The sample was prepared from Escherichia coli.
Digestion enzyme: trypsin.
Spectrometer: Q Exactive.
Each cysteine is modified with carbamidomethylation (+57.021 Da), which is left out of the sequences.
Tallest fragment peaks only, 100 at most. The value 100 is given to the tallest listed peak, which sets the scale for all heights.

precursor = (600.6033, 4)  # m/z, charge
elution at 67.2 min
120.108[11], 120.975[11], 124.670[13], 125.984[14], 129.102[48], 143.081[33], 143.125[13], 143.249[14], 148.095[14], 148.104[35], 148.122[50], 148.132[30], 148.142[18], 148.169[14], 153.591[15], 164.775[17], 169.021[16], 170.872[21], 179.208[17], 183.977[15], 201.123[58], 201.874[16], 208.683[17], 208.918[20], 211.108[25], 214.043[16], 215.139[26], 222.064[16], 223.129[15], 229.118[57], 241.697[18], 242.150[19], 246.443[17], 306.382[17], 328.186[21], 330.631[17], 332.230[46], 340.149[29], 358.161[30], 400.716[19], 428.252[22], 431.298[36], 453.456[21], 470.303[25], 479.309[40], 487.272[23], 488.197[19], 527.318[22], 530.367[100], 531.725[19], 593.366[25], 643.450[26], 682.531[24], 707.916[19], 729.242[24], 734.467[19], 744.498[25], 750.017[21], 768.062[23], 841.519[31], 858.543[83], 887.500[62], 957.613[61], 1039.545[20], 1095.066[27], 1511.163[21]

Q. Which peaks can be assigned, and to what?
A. y(3) at 332.230; y(4) at 431.298; y(5) at 530.367; y(6) at 643.450; y(7) at 744.498; y(8) at 858.543; y(9) at 957.613; y(9)++ at 479.309; y(11)++ at 593.366; b(2) at 143.081; b(3) at 242.150; b(8) at 887.500; y(1)-H2O at 129.102; y(8)-NH3 at 841.519; y(9)-H2O++ at 470.303; internal VEV at 328.186; internal EVE-H2O at 340.149; internal EVE at 358.161; internal VNTL at 428.252

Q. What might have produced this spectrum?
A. AAVQKLFEVEVEVVNTLVVKGK (confidence 99%)